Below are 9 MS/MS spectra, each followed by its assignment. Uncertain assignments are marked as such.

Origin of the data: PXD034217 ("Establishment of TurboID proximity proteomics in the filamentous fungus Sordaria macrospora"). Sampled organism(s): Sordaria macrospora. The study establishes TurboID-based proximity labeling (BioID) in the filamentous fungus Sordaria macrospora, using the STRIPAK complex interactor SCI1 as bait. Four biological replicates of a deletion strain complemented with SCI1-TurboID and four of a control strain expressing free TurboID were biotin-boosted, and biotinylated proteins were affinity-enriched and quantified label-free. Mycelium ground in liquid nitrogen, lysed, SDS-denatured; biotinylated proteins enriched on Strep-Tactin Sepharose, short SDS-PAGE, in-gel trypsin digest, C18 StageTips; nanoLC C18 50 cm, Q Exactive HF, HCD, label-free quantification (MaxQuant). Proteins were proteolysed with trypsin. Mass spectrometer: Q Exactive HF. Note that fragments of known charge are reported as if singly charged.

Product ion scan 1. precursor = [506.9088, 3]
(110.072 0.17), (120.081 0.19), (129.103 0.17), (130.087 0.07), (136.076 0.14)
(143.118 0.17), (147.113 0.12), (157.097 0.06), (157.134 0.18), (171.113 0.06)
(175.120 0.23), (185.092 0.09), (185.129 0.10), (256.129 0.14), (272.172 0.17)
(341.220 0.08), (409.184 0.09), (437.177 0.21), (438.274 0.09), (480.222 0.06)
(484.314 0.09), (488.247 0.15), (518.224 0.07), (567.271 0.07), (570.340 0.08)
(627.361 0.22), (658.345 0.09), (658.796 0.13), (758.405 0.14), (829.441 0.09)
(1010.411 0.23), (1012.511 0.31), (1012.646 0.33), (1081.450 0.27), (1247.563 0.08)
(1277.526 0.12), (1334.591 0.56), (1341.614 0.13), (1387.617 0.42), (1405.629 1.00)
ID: IASSLSSNPDAPPPK with a calcium ion in place of two protons (+37.947 Da); the site is not settled
Reliability: good
Fragment annotation: 1405.629 y14; 1334.591 y13; 1387.617 y14-H2O; 1081.450 b11; 1010.411 b10; 157.134 a2; 129.103 y1-H2O; 658.796 y13-H2O++; 147.113 y1; 185.129 b2; 438.274 y4; 1247.563 y12; 341.220 y3; 130.087 y1-NH3; 171.113 y3++

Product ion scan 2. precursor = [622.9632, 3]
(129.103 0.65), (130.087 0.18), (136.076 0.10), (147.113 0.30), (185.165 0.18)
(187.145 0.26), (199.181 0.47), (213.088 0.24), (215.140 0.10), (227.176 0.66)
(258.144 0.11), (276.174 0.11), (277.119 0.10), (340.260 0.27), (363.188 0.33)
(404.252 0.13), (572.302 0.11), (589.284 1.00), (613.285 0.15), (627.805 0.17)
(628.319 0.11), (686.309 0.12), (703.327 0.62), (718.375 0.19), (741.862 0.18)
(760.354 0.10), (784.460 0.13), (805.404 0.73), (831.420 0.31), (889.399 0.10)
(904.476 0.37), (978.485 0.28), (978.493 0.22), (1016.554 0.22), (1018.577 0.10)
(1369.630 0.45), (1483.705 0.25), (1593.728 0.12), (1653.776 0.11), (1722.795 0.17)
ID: T[Dehydrated]ATEIDFEFKNPESEK
Reliability: speculative
Could also be: TAT[Dehydrated]EIDFEFKNPESEK, speculative; TATE[Dehydrated]IDFEFKNPESEK, speculative
Positional isomers that this scan does not fully resolve.
Fragment annotation for the first candidate: 589.284 y5; 129.103 y1-H2O; 703.327 y6; 1369.630 y11; 363.188 y3; 831.420 y7; 147.113 y1; 978.493 y8; 741.862 y12++; 130.087 y1-NH3; 627.805 y10++; 613.285 b6; 258.144 y2-H2O; 276.174 internal FK; 760.354 b7; 889.399 b8; 277.119 internal FE

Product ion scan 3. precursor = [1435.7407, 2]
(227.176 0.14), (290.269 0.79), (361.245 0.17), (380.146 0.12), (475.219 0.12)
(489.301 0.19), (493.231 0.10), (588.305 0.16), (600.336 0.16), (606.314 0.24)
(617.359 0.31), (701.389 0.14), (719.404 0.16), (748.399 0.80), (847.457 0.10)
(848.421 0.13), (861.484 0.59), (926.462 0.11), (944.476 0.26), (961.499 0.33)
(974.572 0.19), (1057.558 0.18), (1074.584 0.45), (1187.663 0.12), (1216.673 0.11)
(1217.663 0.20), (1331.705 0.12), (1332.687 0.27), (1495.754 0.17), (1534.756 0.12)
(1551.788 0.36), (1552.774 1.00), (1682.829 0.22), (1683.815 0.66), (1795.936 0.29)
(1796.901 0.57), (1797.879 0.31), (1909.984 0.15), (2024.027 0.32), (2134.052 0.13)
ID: LLYDTLQNILMGYDN[Deamidated]QIIMQQTLK
Reliability: fair
Could also be: LLYDTLQNILMGYDNQ[Deamidated]IIMQQTLK, speculative
Positional isomers that this scan does not fully resolve.
Fragment annotation for the first candidate: 1552.774 y13; 748.399 y6; 1683.815 y14; 861.484 y7; 1796.901 y15; 1074.584 b9; 961.499 b8; 2024.027 y17; 617.359 y5; 1332.687 y11; 944.476 b8-NH3; 606.314 b5; 1217.663 y10; 974.572 y8; 489.301 y4; 1057.558 b9-NH3; 1495.754 y12; 361.245 y3; 588.305 b5-H2O; 719.404 b6; 600.336 y5-NH3; 1909.984 y16; 227.176 b2; 701.389 b6-H2O; 2134.052 y18-H2O; 1187.663 b10; 380.146 internal YDT; 1534.756 y13-H2O; 847.457 b7; 493.231 internal LYDT

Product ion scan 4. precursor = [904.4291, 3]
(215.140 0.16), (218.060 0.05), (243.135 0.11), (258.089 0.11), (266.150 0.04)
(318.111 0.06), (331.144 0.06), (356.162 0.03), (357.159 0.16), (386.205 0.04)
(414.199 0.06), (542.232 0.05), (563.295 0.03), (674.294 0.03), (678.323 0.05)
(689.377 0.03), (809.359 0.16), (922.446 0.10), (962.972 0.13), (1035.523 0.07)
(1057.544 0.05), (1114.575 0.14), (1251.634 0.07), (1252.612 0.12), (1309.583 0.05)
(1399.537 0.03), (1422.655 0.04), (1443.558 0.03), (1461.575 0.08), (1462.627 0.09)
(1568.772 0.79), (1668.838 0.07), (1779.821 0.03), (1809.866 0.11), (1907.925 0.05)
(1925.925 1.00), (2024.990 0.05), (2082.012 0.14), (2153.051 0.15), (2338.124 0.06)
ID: EIMN[Deamidated]AAGVPC[Carbamidomethyl]VPGYHGPEQSVEQLK
Reliability: fair
Fragment annotation: 1568.772 y14; 215.140 a2; 357.159 internal VPC[Carbamidomethyl]; 1114.575 y10; 962.972 y17++; 1809.866 y16-H2O; 243.135 b2; 1251.634 y11; 318.111 internal MN[Deamidated]A; 2338.124 y22; 542.232 b5-H2O; 1057.544 y9; 674.294 internal PC[Carbamidomethyl]VPGY; 356.162 b3-H2O

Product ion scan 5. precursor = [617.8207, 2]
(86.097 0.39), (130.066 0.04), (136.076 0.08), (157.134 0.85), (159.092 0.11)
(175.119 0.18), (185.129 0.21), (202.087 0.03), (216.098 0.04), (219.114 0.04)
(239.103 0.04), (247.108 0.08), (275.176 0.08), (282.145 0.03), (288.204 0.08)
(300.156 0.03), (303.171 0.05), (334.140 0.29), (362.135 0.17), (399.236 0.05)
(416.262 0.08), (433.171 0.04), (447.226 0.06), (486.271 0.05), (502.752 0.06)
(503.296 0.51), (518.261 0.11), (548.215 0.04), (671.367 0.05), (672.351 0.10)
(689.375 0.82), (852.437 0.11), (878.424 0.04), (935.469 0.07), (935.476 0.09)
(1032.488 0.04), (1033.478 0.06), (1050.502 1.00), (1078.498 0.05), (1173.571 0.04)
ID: ALDT[Dehydrated]YWSQLR
Reliability: fair
Could also be: ALD[Dehydrated]TYWSQLR, speculative
Positional isomers that this scan does not fully resolve.
Fragment annotation for the first candidate: 1050.502 y8; 157.134 a2; 689.375 y5; 503.296 y4; 86.097 immonium L/I; 185.129 b2; 175.119 y1; 362.135 internal DT[Dehydrated]Y; 159.092 immonium W; 852.437 y6; 672.351 y5-NH3; 935.476 y7; 416.262 y3; 247.108 internal T[Dehydrated]Y; 288.204 y2; 136.076 immonium Y; 1033.478 y8-NH3; 671.367 y5-H2O; 486.271 y4-NH3; 399.236 y3-NH3; 548.215 internal DT[Dehydrated]YW; 1032.488 y8-H2O; 219.114 internal T[Dehydrated]Y-CO; 216.098 internal SQ; 300.156 b3; 282.145 b3-H2O

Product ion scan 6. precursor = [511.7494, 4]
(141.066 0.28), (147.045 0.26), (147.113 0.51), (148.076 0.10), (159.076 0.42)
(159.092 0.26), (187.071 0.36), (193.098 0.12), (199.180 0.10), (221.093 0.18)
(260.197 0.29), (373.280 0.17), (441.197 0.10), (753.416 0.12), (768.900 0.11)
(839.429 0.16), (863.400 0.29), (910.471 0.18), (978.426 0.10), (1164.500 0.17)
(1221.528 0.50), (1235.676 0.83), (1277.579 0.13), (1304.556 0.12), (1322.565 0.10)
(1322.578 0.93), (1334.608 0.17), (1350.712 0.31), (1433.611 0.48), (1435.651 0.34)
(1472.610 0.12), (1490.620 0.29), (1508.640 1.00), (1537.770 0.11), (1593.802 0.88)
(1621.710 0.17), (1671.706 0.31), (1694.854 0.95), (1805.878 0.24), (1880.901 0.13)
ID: YGETGWDHREPS[Formyl]LDIIK
Reliability: fair
Fragment annotation: 1694.854 y14; 1593.802 y13; 1235.676 y10; 147.113 y1; 159.076 internal TG; 187.071 internal GE; 1671.706 b14; 1350.712 y11; 260.197 y2; 141.066 internal TG-H2O; 159.092 immonium W; 1805.878 y15-H2O; 221.093 b2; 373.280 y3; 1880.901 y16; 193.098 a2; 768.900 y12++; 441.197 internal PS[Formyl]LD

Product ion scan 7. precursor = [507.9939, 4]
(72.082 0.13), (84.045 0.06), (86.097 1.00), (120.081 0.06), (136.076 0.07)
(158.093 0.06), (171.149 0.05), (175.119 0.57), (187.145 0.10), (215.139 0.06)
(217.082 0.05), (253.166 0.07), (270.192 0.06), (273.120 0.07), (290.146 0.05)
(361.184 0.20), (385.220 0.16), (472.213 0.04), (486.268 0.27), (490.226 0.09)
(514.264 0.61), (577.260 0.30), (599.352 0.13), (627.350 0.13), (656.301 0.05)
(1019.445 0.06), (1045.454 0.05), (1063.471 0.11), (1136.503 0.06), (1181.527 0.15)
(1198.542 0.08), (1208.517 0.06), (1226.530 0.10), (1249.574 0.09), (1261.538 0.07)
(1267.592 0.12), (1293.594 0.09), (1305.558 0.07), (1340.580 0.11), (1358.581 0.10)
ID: LRDEIPTAEYLISEADR plus a calcium ion in place of two protons (+37.947 Da), site not determined
Reliability: good
Fragment annotation: 86.097 immonium L/I; 514.264 b4; 175.119 y1; 577.260 y5; 486.268 a4; 361.184 y3; 385.220 b3; 627.350 b5; 599.352 a5; 1063.471 b9; 1226.530 b10; 490.226 y4; 1198.542 a10; 273.120 y2-NH3; 253.166 b2-NH3; 136.076 immonium Y; 1305.558 y11; 158.093 y1-NH3; 1208.517 b10-H2O; 84.045 immonium E-H2O; 270.192 b2; 1045.454 b9-H2O; 217.082 internal SE; 290.146 y2; 472.213 y4-H2O

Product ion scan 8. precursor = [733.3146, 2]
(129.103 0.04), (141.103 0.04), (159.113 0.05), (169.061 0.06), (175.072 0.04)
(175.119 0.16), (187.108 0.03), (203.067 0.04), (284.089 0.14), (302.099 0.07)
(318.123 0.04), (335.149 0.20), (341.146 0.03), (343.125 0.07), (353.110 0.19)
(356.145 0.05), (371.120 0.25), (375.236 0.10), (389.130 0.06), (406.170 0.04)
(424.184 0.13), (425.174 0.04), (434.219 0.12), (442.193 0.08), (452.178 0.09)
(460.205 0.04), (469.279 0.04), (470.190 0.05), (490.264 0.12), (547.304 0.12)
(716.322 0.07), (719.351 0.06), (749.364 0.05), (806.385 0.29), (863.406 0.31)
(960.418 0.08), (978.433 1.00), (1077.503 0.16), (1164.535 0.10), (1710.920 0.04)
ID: EGDSVDGSD[Carbamidomethyl]LVC[Carbamidomethyl]R
Reliability: fair
Fragment annotation: 978.433 y8; 863.406 y7; 806.385 y6; 371.120 b4-H2O; 335.149 y2; 1077.503 y9; 175.119 y1; 284.089 b3-H2O; 434.219 y3; 547.304 y4; 1164.535 y10; 960.418 y8-H2O; 302.099 b3; 169.061 b2-H2O; 389.130 b4; 719.351 y5; 470.190 b5-H2O; 159.113 internal SV-CO; 203.067 internal DS; 318.123 y2-NH3; 175.072 internal DS-CO; 187.108 internal SV

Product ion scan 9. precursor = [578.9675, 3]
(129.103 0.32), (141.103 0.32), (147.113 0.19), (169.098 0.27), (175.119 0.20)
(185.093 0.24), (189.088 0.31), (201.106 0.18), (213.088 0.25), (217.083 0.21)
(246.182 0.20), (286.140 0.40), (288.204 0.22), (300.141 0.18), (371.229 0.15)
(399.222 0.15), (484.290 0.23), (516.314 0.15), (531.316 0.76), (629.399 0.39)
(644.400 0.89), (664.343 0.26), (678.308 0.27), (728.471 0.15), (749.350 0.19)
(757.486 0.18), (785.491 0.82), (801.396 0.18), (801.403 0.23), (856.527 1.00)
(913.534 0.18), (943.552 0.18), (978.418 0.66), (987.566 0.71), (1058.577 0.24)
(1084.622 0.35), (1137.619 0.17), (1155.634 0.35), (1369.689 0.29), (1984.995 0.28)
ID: K[Carbamidomethyl]AYEEANDLLGDIVK
Reliability: speculative
Could also be: KAYEE[Carbamidomethyl]ANDLLGDIVK, speculative; KAYE[Carbamidomethyl]EANDLLGDIVK, speculative; [Carbamidomethyl]-KAYEEANDLLGDIVK, speculative
Positional isomers that this scan does not fully resolve.
Fragment annotation for the first candidate: 644.400 y6; 531.316 y5; 978.418 b8; 286.140 internal LGD; 129.103 y1-H2O; 678.308 b5; 246.182 y2; 749.350 b6; 147.113 y1; 757.486 y7; 399.222 internal DLLG